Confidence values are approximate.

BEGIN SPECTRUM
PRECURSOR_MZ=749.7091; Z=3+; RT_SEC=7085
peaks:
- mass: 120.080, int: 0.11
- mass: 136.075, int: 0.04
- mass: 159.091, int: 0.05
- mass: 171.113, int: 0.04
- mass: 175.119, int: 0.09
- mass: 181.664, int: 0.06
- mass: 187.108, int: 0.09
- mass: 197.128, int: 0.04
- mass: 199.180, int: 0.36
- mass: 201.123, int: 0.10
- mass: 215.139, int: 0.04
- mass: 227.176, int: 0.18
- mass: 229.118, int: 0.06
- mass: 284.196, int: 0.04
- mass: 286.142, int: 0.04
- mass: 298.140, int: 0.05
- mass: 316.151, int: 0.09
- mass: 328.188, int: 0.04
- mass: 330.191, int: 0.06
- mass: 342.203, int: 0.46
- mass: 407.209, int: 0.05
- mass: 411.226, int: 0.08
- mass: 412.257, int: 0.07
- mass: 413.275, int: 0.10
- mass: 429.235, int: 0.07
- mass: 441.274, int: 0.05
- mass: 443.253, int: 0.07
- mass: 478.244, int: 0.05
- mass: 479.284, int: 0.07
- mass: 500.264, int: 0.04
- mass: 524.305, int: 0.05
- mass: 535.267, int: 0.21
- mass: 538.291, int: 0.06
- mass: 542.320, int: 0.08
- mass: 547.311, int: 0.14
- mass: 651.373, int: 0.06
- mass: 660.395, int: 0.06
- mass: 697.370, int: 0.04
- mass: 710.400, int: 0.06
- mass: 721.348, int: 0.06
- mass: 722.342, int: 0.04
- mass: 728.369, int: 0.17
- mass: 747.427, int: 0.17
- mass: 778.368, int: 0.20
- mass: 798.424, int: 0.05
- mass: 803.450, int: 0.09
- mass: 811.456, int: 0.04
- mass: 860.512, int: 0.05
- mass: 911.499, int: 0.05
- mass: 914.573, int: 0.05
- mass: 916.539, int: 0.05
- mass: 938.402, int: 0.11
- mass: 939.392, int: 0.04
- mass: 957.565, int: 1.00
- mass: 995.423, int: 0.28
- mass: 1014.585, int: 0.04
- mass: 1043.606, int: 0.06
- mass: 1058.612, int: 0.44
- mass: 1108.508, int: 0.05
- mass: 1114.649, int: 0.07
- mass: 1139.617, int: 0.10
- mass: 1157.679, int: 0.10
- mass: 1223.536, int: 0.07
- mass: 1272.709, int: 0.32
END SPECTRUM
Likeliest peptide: LGLQPGMTLLDIGC(+57.02)GWGATMR - high
Modified residues: carbamidomethylation on C14
Formula: C97H159N27O28S3
Calculated mass: 2246.1010 Da
Cleavages seen: 16 of 20
Organism: Mycobacterium tuberculosis
Measured neutral mass: 2246.105 Da
What each peak is: 342.20 is int. LLD, 995.42 is y9, 535.27 is y5, 778.37 is y7, 938.40 is y8, 1139.62 is b11, 175.12 is y1, 412.26 is b4, 1223.54 is y11, 443.25 is int. TLLD, 721.35 is y6, 159.09 is imm. W, 798.42 is b8, 911.50 is b9, 407.21 is y3, 478.24 is y4, 1108.51 is y10, 284.20 is b3, 171.11 is b2, 697.37 is b7, 286.14 is int. DIG

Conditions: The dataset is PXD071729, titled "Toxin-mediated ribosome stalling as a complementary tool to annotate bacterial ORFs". Sample organism: Mycobacterium tuberculosis H37Rv. The enzyme used for digestion was trypsin. The instrument in this experiment was Orbitrap Eclipse.